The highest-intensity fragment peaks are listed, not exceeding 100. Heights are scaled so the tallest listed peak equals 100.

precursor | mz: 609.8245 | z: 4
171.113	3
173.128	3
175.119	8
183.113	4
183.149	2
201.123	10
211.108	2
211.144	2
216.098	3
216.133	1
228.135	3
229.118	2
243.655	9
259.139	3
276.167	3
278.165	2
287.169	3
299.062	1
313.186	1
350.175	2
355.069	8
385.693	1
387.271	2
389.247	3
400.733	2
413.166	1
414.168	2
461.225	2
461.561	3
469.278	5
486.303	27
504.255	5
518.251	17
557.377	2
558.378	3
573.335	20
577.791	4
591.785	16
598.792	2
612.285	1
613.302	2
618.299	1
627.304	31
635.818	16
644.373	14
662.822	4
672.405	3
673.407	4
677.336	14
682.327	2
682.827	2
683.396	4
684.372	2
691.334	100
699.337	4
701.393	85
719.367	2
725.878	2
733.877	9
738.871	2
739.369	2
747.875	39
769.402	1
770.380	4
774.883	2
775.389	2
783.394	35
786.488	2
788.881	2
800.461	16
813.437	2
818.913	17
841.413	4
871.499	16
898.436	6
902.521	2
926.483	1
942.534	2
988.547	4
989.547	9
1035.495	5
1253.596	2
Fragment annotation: y1+ at 175.12, y2+ at 276.17, y3+ at 389.25, y4+ at 486.30, y4++ at 243.66, y5+ at 573.34, y5++ at 287.17, y6+ at 644.37, y7+ at 701.39, y8+ at 800.46, y8++ at 400.73, y9+ at 871.50, y10+ at 942.53, b1+ at 171.11, b6+ at 699.34, b6++ at 350.18, b7+ at 770.38, b7++ at 385.69, b8+ at 841.41, b9+ at 898.44, b10+ at 1035.50, b10++ at 518.25, b11++ at 591.79, b12+ at 1253.60, b12++ at 627.30, b13++ at 691.33, b13+++ at 461.23, b14++ at 747.88, b15++ at 783.39, b16++ at 818.91, y2-NH3+ at 259.14, y4-NH3+ at 469.28, y5-H2O++ at 278.17, y7-NH3+ at 684.37, b12-H2O++ at 618.30, b14-H2O++ at 738.87, b14-NH3++ at 739.37, b15-NH3++ at 774.88, int. PI-CO at 183.15, int. PI at 211.14, int. GAS at 216.10, int. AVG at 228.14, int. AQI at 313.19, b13+++ iso1 at 461.56, b15-NH3++ iso1 at 775.39
Sequence: (cam)-LRDADAAAGHFAQIAAVGASPITR
Posterior probability: 40%
Alternatives: LRDAD(cam)AAAGHFAQIAAVGASPITR [20%]; LRD(cam)ADAAAGHFAQIAAVGASPITR [20%]
These differ only in where the modification sits.
Observed mass: 2435.269 Da

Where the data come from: Taxon: Caulobacter vibrioides. Formaldehyde-crosslinked cells grown in M2G with xylose were lysed (French press, Triton X-100), anti-FLAG magnetic bead pull-down, on-bead trypsin digestion, C18 cleanup, LC-MS/MS on Q Exactive Plus. Experimental condition: strain: NA1000 derivative; material: cells; extract: anti-FLAG co-immunoprecipitation after formaldehyde crosslinking. Protein cleavage by trypsin. Spectra were recorded on Q Exactive Plus using HCD fragmentation.